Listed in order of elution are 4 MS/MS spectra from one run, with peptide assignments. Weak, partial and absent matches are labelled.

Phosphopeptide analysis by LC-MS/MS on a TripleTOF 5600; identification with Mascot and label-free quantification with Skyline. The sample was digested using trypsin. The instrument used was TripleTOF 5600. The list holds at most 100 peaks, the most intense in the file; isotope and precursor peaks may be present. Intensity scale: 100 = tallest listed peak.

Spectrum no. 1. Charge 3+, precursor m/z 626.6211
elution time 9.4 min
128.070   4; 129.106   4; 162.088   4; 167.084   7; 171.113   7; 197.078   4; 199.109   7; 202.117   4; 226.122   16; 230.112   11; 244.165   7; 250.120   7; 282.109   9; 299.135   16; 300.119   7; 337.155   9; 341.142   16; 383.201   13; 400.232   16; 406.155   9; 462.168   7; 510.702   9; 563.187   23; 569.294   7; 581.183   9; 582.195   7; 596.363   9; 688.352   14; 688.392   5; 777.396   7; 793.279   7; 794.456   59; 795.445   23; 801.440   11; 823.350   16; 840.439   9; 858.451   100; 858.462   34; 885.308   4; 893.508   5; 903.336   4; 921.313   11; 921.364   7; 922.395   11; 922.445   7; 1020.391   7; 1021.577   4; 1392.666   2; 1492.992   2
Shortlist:
* TQS(ph)PSPDQVPTM(ox)IPQR - moderate
* TQSPS(ph)PDQVPTM(ox)IPQR - very low
The peaks do not settle the modification site.
Peak identities (first sequence): 202.12 (a2), 230.11 (b2), 282.11 (SPD-H2O internal), 299.14 (b3-H3PO4), 300.12 (SPD internal), 383.20 (y3-NH3), 400.23 (y3), 563.19 (b5-H2O), 793.28 (b7), 794.46 (y7-CH4SO), 823.35 (b8-H3PO4), 840.44 (y7-H2O), 858.45 (y7), 903.34 (b8-H2O), 922.45 (b9-H3PO4), 1020.39 (b9), 1021.58 (y9-CH4SO)

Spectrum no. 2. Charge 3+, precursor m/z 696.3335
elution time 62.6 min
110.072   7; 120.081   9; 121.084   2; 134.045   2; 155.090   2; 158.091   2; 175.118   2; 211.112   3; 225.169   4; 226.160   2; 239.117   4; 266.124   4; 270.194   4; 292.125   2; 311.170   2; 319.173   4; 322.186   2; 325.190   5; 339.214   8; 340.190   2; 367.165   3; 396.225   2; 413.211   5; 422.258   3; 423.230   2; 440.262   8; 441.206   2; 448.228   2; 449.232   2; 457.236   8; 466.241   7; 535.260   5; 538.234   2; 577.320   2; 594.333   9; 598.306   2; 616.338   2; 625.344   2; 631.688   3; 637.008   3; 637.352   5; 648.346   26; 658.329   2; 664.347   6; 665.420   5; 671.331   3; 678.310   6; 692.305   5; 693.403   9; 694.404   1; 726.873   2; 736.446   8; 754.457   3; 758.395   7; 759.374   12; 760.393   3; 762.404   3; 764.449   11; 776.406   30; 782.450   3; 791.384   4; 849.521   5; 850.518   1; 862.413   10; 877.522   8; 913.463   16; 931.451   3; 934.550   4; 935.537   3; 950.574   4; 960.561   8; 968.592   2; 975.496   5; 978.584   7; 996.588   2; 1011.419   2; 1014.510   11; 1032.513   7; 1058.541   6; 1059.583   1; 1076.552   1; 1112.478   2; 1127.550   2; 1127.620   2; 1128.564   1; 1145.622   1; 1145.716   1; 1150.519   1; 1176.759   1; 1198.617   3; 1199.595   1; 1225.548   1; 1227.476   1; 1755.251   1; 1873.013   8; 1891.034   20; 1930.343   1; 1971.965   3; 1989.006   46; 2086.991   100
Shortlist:
* RLS(ph)TPGVALTHQLS(ph)FGSR - low
* RLST(ph)PGVALTHQLS(ph)FGSR - low
The peaks do not settle the modification site.
Peak identities (first sequence): 110.07 (immonium H), 120.08 (immonium F), 121.08 (immonium F+i), 158.09 (y1-NH3), 175.12 (y1), 266.12 (HQ internal), 270.19 (b2), 319.17 (y3), 339.21 (b3-H3PO4), 423.23 (ALTH internal), 440.26 (b4-H3PO4), 448.23 (y4-H2O), 457.24 (y8-H3PO4^2), 466.24 (y4), 535.26 (y5-H3PO4), 538.23 (b4), 594.33 (b6-H3PO4), 598.31 (b11-H2O^2), 648.35 (y6-H3PO4), 671.33 (b12^2), 692.31 (b6), 693.40 (b7-H3PO4), 694.40 (b7-H3PO4+i), 762.40 (b14-H3PO4^2), 764.45 (b8-H3PO4), 776.41 (y7-H3PO4), 791.38 (b7), 862.41 (b8), 877.52 (b9-H3PO4), 913.46 (y8-H3PO4), 975.50 (b9), 978.58 (b10-H3PO4), 1011.42 (y8), 1014.51 (y9-H3PO4), 1058.54 (b10-H2O), 1076.55 (b10), 1112.48 (y9), 1198.62 (y11-H3PO4), 1225.55 (y10)

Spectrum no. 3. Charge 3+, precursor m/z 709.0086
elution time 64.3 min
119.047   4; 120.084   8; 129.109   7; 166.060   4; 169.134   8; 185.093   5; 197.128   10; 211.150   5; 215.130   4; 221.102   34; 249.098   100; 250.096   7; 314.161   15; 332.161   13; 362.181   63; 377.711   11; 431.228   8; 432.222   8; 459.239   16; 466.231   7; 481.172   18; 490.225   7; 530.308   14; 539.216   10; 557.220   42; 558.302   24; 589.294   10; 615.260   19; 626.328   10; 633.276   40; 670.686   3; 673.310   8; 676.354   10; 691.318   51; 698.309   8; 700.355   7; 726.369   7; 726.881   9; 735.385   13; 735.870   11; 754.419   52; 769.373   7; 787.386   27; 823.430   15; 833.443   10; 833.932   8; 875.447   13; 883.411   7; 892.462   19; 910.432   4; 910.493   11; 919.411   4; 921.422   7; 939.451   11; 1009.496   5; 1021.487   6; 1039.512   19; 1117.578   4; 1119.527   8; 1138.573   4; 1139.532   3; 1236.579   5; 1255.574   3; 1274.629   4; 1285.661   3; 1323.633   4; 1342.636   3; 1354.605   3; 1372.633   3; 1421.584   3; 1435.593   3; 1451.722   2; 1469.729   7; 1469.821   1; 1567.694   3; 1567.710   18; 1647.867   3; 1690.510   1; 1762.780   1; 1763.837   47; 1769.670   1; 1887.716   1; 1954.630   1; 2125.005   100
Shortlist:
* (pyro)-QHLPVPSFVESS(ph)PPRQEK - very high
Chemical formula: C92H142N25O31P
Peak identities: 169.13 (PV-CO internal), 185.09 (PS internal), 197.13 (PV internal), 221.10 (a2), 249.10 (b2), 332.16 (PSF internal), 362.18 (b3), 377.71 (y6^2), 431.23 (VPSF internal), 459.24 (b4), 530.31 (a5), 558.30 (b5), 676.35 (precursor-H3PO4^3), 735.39 (y13-H3PO4^2), 754.42 (y6), 823.43 (y7-H3PO4), 833.44 (y15-H3PO4^2), 921.42 (y7), 1039.51 (y9-H3PO4), 1117.58 (b10), 1138.57 (y10-H3PO4), 1236.58 (y10), 1285.66 (y11-H3PO4), 1469.73 (y13-H3PO4), 1567.71 (y13), 1763.84 (y15), 2125.01 (precursor)

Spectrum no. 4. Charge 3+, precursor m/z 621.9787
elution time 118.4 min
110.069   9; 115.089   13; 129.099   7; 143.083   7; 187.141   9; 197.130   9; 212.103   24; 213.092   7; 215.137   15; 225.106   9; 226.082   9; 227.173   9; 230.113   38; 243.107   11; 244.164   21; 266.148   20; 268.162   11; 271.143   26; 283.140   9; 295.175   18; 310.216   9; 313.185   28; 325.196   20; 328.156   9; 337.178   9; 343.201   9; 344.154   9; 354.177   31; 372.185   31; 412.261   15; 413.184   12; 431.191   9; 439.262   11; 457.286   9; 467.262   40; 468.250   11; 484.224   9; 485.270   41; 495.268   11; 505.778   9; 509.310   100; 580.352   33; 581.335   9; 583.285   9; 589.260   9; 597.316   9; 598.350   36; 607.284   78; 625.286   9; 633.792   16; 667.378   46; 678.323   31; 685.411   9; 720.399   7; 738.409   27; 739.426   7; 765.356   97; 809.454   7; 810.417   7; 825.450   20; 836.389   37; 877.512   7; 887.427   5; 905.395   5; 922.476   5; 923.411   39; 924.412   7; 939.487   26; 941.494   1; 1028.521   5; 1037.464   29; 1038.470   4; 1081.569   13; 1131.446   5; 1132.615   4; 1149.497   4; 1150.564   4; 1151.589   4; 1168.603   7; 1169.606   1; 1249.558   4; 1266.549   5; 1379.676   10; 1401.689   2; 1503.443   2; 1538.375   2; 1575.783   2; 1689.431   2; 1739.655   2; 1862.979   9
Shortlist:
* AAQTIITQNSASAPVS(ph)PK - very high
Chemical formula: C76H131N22O30P
Peak identities: 143.08 (b2), 197.13 (PV internal), 212.10 (QT-H2O internal), 215.14 (TI internal), 227.17 (II internal), 230.11 (QT internal), 243.11 (QN internal), 244.16 (y2), 271.14 (b3), 313.19 (y3-H3PO4), 344.15 (TQN internal), 354.18 (b4-H2O), 372.19 (b4), 412.26 (y4-H3PO4), 431.19 (TQNS internal), 467.26 (b5-H2O), 468.25 (b5-NH3), 485.27 (b5), 509.31 (y5-H3PO4), 580.35 (b6-H2O), 581.34 (b6-NH3), 598.35 (b6), 607.28 (y5), 625.29 (y12-NH3^2), 633.79 (y12^2), 667.38 (y7-H3PO4), 678.32 (y6), 738.41 (y8-H3PO4), 765.36 (y7), 809.45 (b8-H2O), 825.45 (y9-H3PO4), 836.39 (y8), 905.40 (y9-H2O), 923.41 (y9), 924.41 (y9+i), 939.49 (y10-H3PO4), 941.49 (b9), 1028.52 (b10), 1037.46 (y10), 1038.47 (y10+i), 1081.57 (b11-H2O), 1168.60 (b12-H2O), 1169.61 (b12-H2O+i), 1249.56 (y12-NH3), 1266.55 (y12), 1379.68 (y13), 1575.78 (y15-H2O)